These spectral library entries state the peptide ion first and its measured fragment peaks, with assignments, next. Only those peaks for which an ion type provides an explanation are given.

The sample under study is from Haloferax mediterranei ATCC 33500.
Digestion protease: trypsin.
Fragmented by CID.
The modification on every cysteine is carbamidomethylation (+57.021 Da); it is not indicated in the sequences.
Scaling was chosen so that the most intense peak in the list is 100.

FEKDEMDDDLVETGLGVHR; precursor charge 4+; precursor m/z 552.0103
72.080; 65.5 <imm(V)>
84.043; 18.4 <imm(E-H2O)>
84.080; 16.8 <imm(K-NH3)>
86.096; 100.0 <imm(L/I)>
104.051; 17.0 <imm(M)>
120.080; 41.7 <imm(F)>
175.119; 22.4 <y1>
201.123; 20.1 <internal DL-CO>
229.117; 27.1 <internal DL>
312.175; 12.3 <y2>
319.690; 19.8 <y6++>
370.213; 32.6 <y7++>
434.735; 23.0 <y8++>
448.174; 22.6 <b7++>
468.269; 36.3 <y4>
484.270; 32.1 <y9++>
638.374; 18.9 <y6>
739.421; 23.3 <y7>
868.464; 15.7 <y8>
1125.402; 16.9 <b9>
Estimated confidence: secure